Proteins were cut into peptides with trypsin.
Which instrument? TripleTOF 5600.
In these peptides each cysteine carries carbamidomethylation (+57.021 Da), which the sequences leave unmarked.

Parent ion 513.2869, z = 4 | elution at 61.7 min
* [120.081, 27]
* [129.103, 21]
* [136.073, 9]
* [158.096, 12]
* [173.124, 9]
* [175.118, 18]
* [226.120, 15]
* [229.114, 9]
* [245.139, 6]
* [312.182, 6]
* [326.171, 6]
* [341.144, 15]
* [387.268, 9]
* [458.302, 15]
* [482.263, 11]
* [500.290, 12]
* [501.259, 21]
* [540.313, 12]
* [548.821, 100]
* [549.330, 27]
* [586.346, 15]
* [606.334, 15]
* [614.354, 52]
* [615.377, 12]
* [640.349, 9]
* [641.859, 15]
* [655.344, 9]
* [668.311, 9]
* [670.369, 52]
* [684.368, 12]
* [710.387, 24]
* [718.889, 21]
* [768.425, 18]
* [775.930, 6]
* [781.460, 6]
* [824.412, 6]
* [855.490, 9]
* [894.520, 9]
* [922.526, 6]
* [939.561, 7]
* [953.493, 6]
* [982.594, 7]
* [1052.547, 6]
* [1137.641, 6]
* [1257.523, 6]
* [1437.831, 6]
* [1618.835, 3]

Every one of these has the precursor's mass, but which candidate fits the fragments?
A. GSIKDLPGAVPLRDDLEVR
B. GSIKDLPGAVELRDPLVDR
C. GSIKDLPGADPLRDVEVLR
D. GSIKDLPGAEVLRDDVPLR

The answer is C, GSIKDLPGADPLRDVEVLR. Matches (b and y ions) = 8 for A, 8 for B, 11 for C and 8 for D.

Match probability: 0.99
Assigned peaks: y1+ 175.118, int. DL 229.114, int. DLP 326.171, int. PGAD 341.144, y3+ 387.268, y8++ 500.290, b5+ 501.259, y9-NH3++ 540.313, y9++ 548.821, y10++ 606.334, b6+ 614.354, y5+ 615.377, y11++ 641.859, y12++ 670.369, y13-NH3++ 710.387, y13++ 718.889, b8+ 768.425